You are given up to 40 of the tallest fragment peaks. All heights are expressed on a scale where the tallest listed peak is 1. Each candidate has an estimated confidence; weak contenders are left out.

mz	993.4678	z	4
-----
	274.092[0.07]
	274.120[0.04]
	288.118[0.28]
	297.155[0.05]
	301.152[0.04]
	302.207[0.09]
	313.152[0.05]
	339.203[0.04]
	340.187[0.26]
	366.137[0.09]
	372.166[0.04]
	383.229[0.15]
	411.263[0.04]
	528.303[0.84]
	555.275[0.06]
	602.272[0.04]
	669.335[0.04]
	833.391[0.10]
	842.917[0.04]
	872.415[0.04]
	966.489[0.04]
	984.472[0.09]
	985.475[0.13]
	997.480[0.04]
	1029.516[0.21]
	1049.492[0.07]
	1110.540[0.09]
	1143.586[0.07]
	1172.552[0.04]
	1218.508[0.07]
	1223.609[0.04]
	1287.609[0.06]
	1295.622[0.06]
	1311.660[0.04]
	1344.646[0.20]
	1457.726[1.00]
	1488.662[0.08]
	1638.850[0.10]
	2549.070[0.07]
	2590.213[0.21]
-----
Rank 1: [Carbamidomethyl]-GAWPSILLSVQNVIDC[Carbamidomethyl]GNAGSC[Carbamidomethyl]EGGNDLPVWEYAHK [30%] / another sequence or form [70%]
Precursor neutral mass: 3969.842 Da
Fragment assignments:
m/z 372.166: b(3)
m/z 669.335: b(6)
m/z 833.391: y(6)
m/z 1029.516: y(8)
m/z 1218.508: y(22)++
m/z 2549.070: y(23)

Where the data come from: The sample under study is from Mus musculus. Conditions of this sample: strain: NOD; material: pancreatic islets. Enzyme used for proteolysis: trypsin. Note that the instrument was timsTOF. These are deconvoluted peaks, so an ion of higher charge, the precursor included, can appear at its 1+ m/z.